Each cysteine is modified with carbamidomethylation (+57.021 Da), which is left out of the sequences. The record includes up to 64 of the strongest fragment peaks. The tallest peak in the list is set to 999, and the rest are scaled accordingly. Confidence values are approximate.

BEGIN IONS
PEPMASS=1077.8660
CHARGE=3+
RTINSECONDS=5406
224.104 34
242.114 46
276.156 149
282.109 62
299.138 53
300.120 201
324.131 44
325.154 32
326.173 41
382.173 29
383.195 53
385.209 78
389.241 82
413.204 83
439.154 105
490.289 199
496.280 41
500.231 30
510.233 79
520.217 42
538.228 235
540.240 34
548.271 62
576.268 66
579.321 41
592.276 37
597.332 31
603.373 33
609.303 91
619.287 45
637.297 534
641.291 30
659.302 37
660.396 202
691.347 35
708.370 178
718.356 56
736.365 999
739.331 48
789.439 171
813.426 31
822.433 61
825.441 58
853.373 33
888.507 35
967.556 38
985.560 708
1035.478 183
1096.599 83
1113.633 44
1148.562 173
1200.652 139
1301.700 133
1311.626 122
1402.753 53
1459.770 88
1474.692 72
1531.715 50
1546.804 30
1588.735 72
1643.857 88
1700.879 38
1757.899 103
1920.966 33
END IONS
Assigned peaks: nothing assigned
Proposed sequence: not identified

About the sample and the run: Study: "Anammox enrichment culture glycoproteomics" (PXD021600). The study's record names Candidatus Kuenenia stuttgartensis and Candidatus Brocadia sapporoensis. Sample details: material: enrichment culture biomass. Cleavage enzyme: trypsin. Spectra from Q Exactive, fragmentation method HCD.